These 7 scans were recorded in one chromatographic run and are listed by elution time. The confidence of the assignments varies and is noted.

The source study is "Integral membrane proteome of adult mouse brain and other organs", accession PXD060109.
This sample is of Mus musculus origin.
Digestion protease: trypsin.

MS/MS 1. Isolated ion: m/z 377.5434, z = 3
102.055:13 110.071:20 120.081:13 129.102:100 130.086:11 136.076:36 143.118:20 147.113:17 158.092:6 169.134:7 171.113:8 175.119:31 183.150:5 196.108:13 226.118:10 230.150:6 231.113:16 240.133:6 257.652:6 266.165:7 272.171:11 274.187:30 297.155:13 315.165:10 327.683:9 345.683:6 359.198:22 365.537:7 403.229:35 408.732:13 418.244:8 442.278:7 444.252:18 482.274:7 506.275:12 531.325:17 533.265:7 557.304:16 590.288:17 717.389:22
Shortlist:
1. (+27.99)-SKAVGEKEVR: 75%
2. S(+27.99)KAVGEKEVR: 15%
Positional isomers that this scan does not fully resolve.
Protein: NADH dehydrogenase [ubiquinone] 1 alpha subcomplex subunit 9, mitochondrial (Ndufa9, Q9DC69)
Location: 183-192
Fragment matches for the first candidate:
403.229 → y_3
175.119 → y_1
274.187 → y_2
717.389 → y_6
359.198 → y_6++
444.252 → y_8++
531.325 → y_4
297.155 → b_3-H2O
408.732 → y_7++
102.055 → immonium E
226.118 → b_2-H2O
315.165 → b_3
266.165 → y_4++
158.092 → y_1-NH3
257.652 → y_4-NH3++

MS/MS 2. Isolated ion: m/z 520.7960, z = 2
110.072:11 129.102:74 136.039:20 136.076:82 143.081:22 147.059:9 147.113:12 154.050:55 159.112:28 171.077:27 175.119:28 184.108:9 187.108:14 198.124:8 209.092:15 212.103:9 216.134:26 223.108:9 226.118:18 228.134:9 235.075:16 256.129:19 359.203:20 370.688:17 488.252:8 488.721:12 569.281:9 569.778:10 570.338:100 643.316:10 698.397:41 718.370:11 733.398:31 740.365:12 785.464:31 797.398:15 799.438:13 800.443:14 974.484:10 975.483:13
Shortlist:
1. (+27.99)-QVSKPLANR: 30%
Fragment matches:
570.338 → y_5
785.464 → y_7
175.119 → y_1
256.129 → b_2
228.134 → a_2

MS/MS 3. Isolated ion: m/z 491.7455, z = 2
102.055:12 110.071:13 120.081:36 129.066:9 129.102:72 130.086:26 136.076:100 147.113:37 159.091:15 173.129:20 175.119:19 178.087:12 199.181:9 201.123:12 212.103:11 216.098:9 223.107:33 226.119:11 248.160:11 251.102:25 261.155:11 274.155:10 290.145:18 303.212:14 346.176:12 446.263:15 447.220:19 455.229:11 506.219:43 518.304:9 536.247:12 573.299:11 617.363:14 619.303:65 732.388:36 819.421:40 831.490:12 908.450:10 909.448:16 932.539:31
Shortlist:
1. YSILSES(+27.99)R: 85%
Modifications: formylation on S7
Elemental formula: C42H67N11O16
Explained intensity: 48%
Protein: Ankyrin-1 (Ank1, Q02357)
Location: 1382-1389
Fragment matches:
136.076 → immonium Y
619.303 → y_5
506.219 → y_4
819.421 → y_7
732.388 → y_6
223.107 → a_2
251.102 → b_2
173.129 → int SI-CO
175.119 → y_1
290.145 → y_2
346.176 → b_3-H2O
102.055 → immonium E
201.123 → int SI

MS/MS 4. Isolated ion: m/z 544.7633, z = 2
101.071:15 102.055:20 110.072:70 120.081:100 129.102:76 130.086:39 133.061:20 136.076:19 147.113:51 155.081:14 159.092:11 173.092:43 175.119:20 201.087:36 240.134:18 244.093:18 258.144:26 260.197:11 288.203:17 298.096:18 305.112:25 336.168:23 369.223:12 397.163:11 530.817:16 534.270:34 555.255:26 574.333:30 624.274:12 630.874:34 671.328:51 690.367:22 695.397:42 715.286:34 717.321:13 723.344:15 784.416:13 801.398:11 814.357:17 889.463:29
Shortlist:
1. (+27.99)-EFLHC(+57.02)VQK: 75%
Fragment matches:
120.081 → immonium F
129.102 → y_1-H2O
110.072 → immonium H
147.113 → y_1
671.328 → y_5
130.086 → y_1-NH3
534.270 → y_4
715.286 → b_5
258.144 → y_2-NH3
555.255 → b_4
305.112 → b_2
336.168 → y_5++
102.055 → immonium E
298.096 → int HC(+57.02)
814.357 → b_6
101.071 → immonium Q
784.416 → y_6
397.163 → int HC(+57.02)V

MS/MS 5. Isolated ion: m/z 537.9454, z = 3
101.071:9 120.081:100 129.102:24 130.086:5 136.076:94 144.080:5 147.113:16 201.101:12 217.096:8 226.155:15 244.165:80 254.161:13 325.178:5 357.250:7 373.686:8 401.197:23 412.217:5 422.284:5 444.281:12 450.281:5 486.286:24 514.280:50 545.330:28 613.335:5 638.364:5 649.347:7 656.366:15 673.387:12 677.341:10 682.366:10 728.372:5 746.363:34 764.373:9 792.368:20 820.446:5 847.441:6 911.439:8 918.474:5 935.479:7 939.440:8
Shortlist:
1. RPM(+15.99)LYS(+27.99)FQTSLPK: 85%
Modifications: oxidation on M3 and formylation on S6
Elemental formula: C73H114N18O21S
Explained intensity: 85%
Protein: Carnitine O-palmitoyltransferase 1, muscle isoform (Cpt1b, Q924X2)
Location: 163-175
Fragment matches:
120.081 → immonium F
136.076 → immonium Y
244.165 → y_2
514.280 → b_4
545.330 → y_5
486.286 → a_4
129.102 → y_1-H2O
401.197 → b_3
792.368 → b_6
147.113 → y_1
226.155 → y_2-H2O
656.366 → y_6-NH3
254.161 → b_2
673.387 → y_6
201.101 → b_3++
444.281 → y_4
677.341 → b_5
764.373 → a_6
101.071 → immonium Q
939.440 → b_7
911.439 → a_7
935.479 → y_8
649.347 → a_5
357.250 → y_3
130.086 → y_1-NH3
728.372 → b_6-CH4SO
450.281 → b_4-CH4SO

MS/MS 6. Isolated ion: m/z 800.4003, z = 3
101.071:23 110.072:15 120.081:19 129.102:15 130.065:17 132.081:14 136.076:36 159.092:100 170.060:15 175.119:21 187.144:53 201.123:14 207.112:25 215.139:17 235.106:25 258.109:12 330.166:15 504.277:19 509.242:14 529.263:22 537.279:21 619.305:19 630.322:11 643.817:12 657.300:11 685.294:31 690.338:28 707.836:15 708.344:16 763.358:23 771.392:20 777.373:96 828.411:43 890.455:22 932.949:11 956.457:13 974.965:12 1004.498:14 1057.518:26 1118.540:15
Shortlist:
1. YAFGQEK(+57.02)TVSLNNLSADEVTR: 35%
Fragment matches:
777.373 → y_7
136.076 → immonium Y
690.338 → y_6
207.112 → a_2
235.106 → b_2
101.071 → immonium Q
890.455 → y_8
175.119 → y_1
120.081 → immonium F
619.305 → y_5
504.277 → y_4
1118.540 → y_10
330.166 → int EVT
1004.498 → y_9

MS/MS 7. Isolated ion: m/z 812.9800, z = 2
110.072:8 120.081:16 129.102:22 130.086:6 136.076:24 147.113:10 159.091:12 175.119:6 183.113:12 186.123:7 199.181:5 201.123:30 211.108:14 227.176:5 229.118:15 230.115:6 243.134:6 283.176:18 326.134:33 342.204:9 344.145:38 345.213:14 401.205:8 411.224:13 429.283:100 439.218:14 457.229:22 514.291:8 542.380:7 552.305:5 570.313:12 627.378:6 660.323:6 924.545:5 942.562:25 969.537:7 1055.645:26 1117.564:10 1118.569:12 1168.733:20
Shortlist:
1. EVDILIS(+27.99)TALIPGKK: 55%
2. EVDILIST(+27.99)ALIPGKK: 30%
Positional isomers that this scan does not fully resolve.
Protein: NAD(P) transhydrogenase, mitochondrial (Nnt, Q61941)
Location: 310-324
Fragment matches for the first candidate:
429.283 → y_4
344.145 → b_3
326.134 → b_3-H2O
201.123 → a_2
1055.645 → y_10
942.562 → y_9
457.229 → b_4
129.102 → y_1-H2O
1168.733 → y_11
283.176 → int PGK
229.118 → b_2
211.108 → b_2-H2O
439.218 → b_4-H2O
570.313 → b_5
147.113 → y_1
342.204 → int DIL
401.205 → int IS(+27.99)TA
186.123 → int GK
130.086 → y_1-NH3
227.176 → int IL
552.305 → b_5-H2O
199.181 → int IL-CO
924.545 → y_9-H2O